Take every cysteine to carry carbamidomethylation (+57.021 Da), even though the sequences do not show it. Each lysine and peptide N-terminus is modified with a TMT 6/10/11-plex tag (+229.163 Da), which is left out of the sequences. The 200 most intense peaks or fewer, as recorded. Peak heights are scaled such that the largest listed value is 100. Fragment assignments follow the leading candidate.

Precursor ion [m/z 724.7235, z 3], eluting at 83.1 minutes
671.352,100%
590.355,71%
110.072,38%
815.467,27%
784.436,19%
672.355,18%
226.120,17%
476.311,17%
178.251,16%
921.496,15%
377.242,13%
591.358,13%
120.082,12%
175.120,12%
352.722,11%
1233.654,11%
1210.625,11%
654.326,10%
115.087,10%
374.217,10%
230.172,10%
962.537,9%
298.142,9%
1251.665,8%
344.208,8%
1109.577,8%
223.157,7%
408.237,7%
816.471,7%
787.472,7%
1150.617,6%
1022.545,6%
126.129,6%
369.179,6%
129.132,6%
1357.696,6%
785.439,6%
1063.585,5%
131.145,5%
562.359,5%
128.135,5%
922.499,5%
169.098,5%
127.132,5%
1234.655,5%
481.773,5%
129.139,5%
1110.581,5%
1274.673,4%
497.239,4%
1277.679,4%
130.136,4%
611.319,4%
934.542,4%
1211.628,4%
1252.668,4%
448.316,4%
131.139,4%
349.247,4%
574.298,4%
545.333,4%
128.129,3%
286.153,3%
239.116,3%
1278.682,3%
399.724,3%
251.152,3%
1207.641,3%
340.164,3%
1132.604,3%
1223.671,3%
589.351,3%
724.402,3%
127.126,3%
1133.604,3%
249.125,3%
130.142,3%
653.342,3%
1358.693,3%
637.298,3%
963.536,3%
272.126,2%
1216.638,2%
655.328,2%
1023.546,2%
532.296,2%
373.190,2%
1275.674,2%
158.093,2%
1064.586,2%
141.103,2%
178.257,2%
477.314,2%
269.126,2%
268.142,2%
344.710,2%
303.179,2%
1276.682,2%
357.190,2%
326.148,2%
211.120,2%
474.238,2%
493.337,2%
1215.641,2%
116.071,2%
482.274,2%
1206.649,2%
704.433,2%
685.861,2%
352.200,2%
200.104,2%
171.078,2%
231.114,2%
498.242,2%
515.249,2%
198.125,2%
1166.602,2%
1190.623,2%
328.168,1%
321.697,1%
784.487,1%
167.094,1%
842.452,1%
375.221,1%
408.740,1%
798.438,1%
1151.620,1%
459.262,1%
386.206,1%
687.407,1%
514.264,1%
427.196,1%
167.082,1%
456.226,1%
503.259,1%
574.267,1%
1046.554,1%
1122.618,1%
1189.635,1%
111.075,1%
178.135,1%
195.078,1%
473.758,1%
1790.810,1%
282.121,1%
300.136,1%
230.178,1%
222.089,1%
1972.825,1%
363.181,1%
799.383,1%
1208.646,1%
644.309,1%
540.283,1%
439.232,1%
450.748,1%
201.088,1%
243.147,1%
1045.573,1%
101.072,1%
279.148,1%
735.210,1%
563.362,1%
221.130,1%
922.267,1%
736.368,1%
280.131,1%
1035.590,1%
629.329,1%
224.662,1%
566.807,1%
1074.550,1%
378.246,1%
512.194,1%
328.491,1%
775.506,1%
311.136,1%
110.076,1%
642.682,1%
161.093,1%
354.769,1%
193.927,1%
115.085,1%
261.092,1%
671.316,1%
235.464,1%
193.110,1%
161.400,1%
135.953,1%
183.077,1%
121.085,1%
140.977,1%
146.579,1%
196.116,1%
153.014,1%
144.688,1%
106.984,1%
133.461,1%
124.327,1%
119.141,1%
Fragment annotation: 101.072: imm. Q; 110.072: imm. H; 111.075: imm. H iso1; 120.082: imm. F; 121.085: imm. F iso1; 126.129: reporter ion; 127.126: reporter ion; 127.132: reporter ion; 128.129: reporter ion; 128.135: reporter ion; 129.132: reporter ion; 129.139: reporter ion; 130.136: reporter ion; 130.142: reporter ion; 131.139: reporter ion; 131.145: reporter ion; 141.103: int PA-CO; 158.093: y1-NH3; 169.098: int PA; 175.120: y1; 183.077: int AE-H2O; 198.125: int PQ-CO; 200.104: int AQ; 201.088: int AE; 211.120: int TH-CO; 221.130: int FT-CO; 223.157: int HI-CO; 226.120: int PQ; 230.172: whole tag; 231.114: int FT-H2O; 239.116: int TH; 249.125: int FT; 251.152: int HI; 272.126: int AEA; 280.131: int PAE-H2O; 286.153: y2-NH3; 298.142: int PAE; 303.179: y2; 326.148: int STH; 340.164: int NPQ; 349.247: a1; 352.200: int THI; 357.190: y3-NH3; 369.179: int PAEA; 373.190: int PQF; 374.217: y3; 375.221: y3 iso1; 377.242: b1; 378.246: b1 iso1; 427.196: int TSTH; 439.232: int VNPQ; 448.316: a2; 474.238: int PQFT; 476.311: b2; 477.314: b2 iso1; 497.239: int PAEAQ; 498.242: int PAEAQ iso1; 503.259: y4; 562.359: a3; 563.362: a3 iso1; 574.298: y5; 590.355: b3; 591.358: b3 iso1; 653.342: y6-H2O; 654.326: y6-NH3; 655.328: y6-NH3 iso1; 671.352: y6; 672.355: y6 iso1; 685.861: b10-H2O++; 687.407: b4; 784.436: y7; 785.439: y7 iso1; 787.472: a5; 798.438: b5-NH3; 815.467: b5; 816.471: b5 iso1; 921.496: y8; 922.499: y8 iso1; 934.542: a6; 962.537: b6; 963.536: b6 iso1; 1022.545: y9; 1023.546: y9 iso1; 1035.590: a7; 1045.573: b7-H2O; 1046.554: b7-NH3; 1063.585: b7; 1064.586: b7 iso1; 1109.577: y10; 1110.581: y10 iso1; 1122.618: a8; 1132.604: b8-H2O; 1133.604: b8-H2O iso1; 1150.617: b8; 1151.620: b8 iso1; 1210.625: y11; 1211.628: y11 iso1; 1223.671: a9; 1233.654: b9-H2O; 1234.655: b9-H2O iso1; 1251.665: b9; 1252.668: b9 iso1; 1357.696: y12; 1358.693: y12 iso1
Suggested sequence: FVNPQFTSTHIPAEAQR 0.99
Backbone bonds with an ion: 16 of 16 | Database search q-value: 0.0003 | Source protein: Transcriptional regulator, XRE family (Dhaf_1035, B8FZM1) | Protein's organism: Desulfitobacterium hafniense | Measured neutral mass: 2171.149 Da

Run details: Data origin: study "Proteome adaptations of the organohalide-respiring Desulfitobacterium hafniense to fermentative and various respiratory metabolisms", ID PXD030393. The sample was prepared from Desulfitobacterium hafniense DCB-2. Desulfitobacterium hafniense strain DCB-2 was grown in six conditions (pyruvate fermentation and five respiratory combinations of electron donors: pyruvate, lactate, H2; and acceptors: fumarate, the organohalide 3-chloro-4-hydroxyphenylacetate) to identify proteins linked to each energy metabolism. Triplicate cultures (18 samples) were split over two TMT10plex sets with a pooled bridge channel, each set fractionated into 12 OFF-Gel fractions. Conditions of this sample: strain: DCB-2; material: cells; extract: OFF-Gel peptide fraction; fraction: 09. Proteins were digested with trypsin. Spectra were recorded on Orbitrap Fusion Lumos using HCD fragmentation.